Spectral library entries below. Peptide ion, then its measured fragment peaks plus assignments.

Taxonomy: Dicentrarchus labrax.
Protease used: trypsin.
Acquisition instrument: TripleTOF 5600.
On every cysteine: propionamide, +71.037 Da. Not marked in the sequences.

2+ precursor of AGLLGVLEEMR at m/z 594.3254
129.104 / 5
239.177 / 3
242.152 / 16 <b3>
259.109 / 5
306.155 / 5 <y2>
327.240 / 3
327.905 / 3
355.242 / 17
398.246 / 5
409.264 / 5
435.202 / 11 <y3>
473.751 / 5 <y8(2+)>
483.338 / 8
493.341 / 5
511.330 / 6 <b6>
564.226 / 11
571.344 / 5
596.423 / 3
621.031 / 3
624.399 / 9 <b7>
653.294 / 3
656.916 / 3
677.328 / 46 <y5>
715.456 / 3
718.428 / 3
725.442 / 3
776.409 / 13 <y6>
816.395 / 3 <y7-NH3>
833.417 / 100 <y7>
946.498 / 39 <y8>
1248.702 / 3
1364.594 / 2
1392.621 / 2
1397.500 / 2
Match confidence: 0.99

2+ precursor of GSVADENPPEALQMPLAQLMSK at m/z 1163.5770
226.119 / 11 <b3-H2O>
234.146 / 15 <y2>
244.106 / 14
286.139 / 10 <VAD internal>
315.171 / 10 <b4>
359.128 / 10
365.182 / 14 <y3>
395.190 / 24 <PPEA internal>
412.189 / 19 <b5-H2O>
478.270 / 19 <y4>
541.233 / 18 <b6-H2O>
584.254 / 11
606.318 / 13 <y5>
628.270 / 13
636.335 / 27 <PPEALQ internal>
638.227 / 10
654.357 / 11
655.271 / 12 <b7-H2O>
656.249 / 13 <b7-NH3>
673.271 / 28 <b7>
677.362 / 11 <y6>
753.322 / 10
767.372 / 25
770.326 / 9 <b8>
824.380 / 10
887.501 / 100 <y8>
1018.543 / 52 <y9>
1067.449 / 9 <b11>
1129.616 / 10
1146.608 / 26 <y10>
1176.594 / 8
1259.680 / 27 <y11>
1308.635 / 10
1330.743 / 22 <y12>
1421.734 / 11
1439.645 / 13 <b14>
1441.749 / 10 <y13-H2O>
1653.873 / 86 <y15>
1767.880 / 12 <y16>
2326.118 / 40
Match confidence: 0.99

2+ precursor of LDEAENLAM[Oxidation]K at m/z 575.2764
201.120 / 23 <a2>
229.120 / 58 <b2>
230.138 / 6
245.077 / 27 <DE internal>
294.152 / 21 <y2>
299.160 / 6
316.113 / 17 <DEA internal>
357.175 / 6 <ENL internal>
358.160 / 10 <b3>
365.187 / 37 <y3>
429.207 / 11
478.268 / 6 <y4>
494.268 / 6
528.309 / 13 <y5-CH4SO>
539.258 / 6
540.240 / 10 <b5-H2O>
558.245 / 10 <b5>
566.775 / 6
592.306 / 33 <y5>
611.275 / 6
639.321 / 9
657.356 / 20 <y6-CH4SO>
703.336 / 5 <y6-H2O>
721.348 / 58 <y6>
728.391 / 36 <y7-CH4SO>
743.323 / 5
776.332 / 5
785.373 / 10 <b7>
792.388 / 63 <y7>
857.432 / 29 <y8-CH4SO>
886.391 / 5
903.411 / 10 <y8-H2O>
921.424 / 73 <y8>
922.451 / 10
972.455 / 19 <y9-CH4SO>
1003.430 / 6 <b9>
1018.433 / 6 <y9-H2O>
1036.453 / 34 <y9>
1085.545 / 6
1149.548 / 100 <prec>
Match confidence: 0.99

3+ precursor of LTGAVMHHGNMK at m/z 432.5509
129.115 / 5
147.114 / 5 <y1>
173.134 / 5
187.146 / 20 <a2>
194.095 / 5
215.145 / 27
230.119 / 16
235.146 / 5
269.107 / 5 <MH internal>
299.039 / 5
392.191 / 5 <y3>
392.479 / 5
413.214 / 5
426.549 / 11 <prec-H2O(3+)>
449.214 / 23 <y4>
541.260 / 100 <y10(2+)>
577.231 / 5
582.767 / 5 <y11-H2O(2+)>
586.269 / 14 <y5>
587.302 / 5
591.779 / 62 <y11(2+)>
596.771 / 21
605.300 / 5
655.420 / 5
664.324 / 7
723.333 / 14 <y6>
791.357 / 7
854.383 / 11 <y7>
919.483 / 5
953.442 / 7 <y8>
1032.548 / 8
1036.423 / 7
1046.401 / 2
Match confidence: 0.99

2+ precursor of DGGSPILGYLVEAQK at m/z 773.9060
173.050 / 8
183.147 / 15
230.076 / 11 <b3>
258.144 / 10 <y2-NH3>
275.174 / 8 <y2>
299.095 / 10 <b4-H2O>
317.106 / 17 <b4>
334.182 / 8
346.220 / 11
414.172 / 11
440.284 / 8
475.250 / 17 <y4>
499.259 / 8
509.230 / 10 <b6-H2O>
527.248 / 11 <b6>
529.289 / 13
544.293 / 11
574.310 / 8 <y5>
615.865 / 51 <y11(2+)>
622.321 / 17 <b7-H2O>
640.323 / 18 <b7>
679.342 / 17 <b8-H2O>
687.422 / 15
736.392 / 41
764.901 / 10 <prec-H2O(2+)>
783.352 / 11
820.360 / 8
849.484 / 21
850.467 / 32 <y7>
907.495 / 100 <y8>
918.476 / 6
958.989 / 8
963.578 / 10
1020.580 / 67 <y9>
1027.507 / 8
1040.560 / 8
1133.651 / 19 <y10>
1201.632 / 10 <b12>
1230.710 / 79 <y11>
1356.619 / 13
Match confidence: 0.99